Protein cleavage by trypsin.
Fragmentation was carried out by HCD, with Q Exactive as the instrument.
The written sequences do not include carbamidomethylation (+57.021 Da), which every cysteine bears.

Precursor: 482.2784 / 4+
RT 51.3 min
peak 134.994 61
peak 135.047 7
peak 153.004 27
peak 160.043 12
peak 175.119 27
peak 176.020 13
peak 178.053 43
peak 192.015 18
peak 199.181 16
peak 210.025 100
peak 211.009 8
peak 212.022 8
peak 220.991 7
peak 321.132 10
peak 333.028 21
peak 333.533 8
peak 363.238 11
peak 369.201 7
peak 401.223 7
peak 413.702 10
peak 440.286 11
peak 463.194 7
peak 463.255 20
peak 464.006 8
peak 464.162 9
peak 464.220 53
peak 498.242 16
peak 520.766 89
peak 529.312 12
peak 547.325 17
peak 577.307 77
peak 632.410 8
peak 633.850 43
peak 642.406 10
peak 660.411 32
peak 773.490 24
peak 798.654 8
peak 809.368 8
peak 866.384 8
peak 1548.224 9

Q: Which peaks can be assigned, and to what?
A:
175.119	y(1)
369.201	y(3)
413.702	y(7)^2+
464.220	y(8)^2+
498.242	y(4)
520.766	y(9)^2+
529.312	b(5)-H2O
547.325	b(5)
577.307	y(10)^2+
632.410	a(6)
633.850	y(11)^2+
642.406	b(6)-H2O
660.411	b(6)
773.490	b(7)
809.368	y(7)-NH3

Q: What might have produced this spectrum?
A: KLGFTIILLTGRDEGHR [secure, 99%]

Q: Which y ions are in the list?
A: y1, y3, y4, y7, y8, y9, y10 and y11.

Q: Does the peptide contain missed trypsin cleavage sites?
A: n = 2; after K1 and R12.

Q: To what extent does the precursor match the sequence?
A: The error is -0.1 ppm relative to the theoretical m/z of 482.2784.